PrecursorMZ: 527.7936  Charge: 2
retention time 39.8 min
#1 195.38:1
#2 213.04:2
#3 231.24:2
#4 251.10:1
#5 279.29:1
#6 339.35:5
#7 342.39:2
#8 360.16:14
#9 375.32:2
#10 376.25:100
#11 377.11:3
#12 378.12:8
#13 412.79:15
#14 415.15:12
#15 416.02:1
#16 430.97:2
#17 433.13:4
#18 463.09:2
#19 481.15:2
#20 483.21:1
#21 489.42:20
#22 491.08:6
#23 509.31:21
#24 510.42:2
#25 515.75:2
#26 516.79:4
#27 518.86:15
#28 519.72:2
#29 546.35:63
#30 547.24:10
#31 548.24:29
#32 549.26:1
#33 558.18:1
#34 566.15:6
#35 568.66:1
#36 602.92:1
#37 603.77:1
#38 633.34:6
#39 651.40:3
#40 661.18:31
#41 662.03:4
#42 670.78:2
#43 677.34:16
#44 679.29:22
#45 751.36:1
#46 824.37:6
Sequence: ETFMGLK(tmt)
Match probability: 99%
Modifications: a TMT 6/10/11-plex tag on K7; Explained intensity: 88%; Source protein: Caspase-3 (Casp3, P70677)
Fragment ions:
213.04: b2-18
339.35: y4^2
360.16: b3-18
376.25: y1
377.11: y1 iso1
378.12: b3
412.79: y5^2
481.15: a4
489.42: y2
491.08: b4-18
509.31: b4
510.42: b4 iso1
518.86: precursor-18^2
546.35: y3
547.24: y3 iso1
548.24: b5-18
549.26: b5-18 iso1
566.15: b5
661.18: b6-18
662.03: b6-18 iso1
677.34: y4
679.29: b6
824.37: y5

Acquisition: The study covers Homo sapiens and Mus musculus. Experimental condition: material: sorted blood reticulocytes; method: TMT multiplexed, SPS-MS3 with FAIMS; fraction: BPRP fraction 03. Proteins were digested with trypsin. The spectra were recorded with CID fragmentation. The fragment scans are low resolution (about ±0.5 m/z).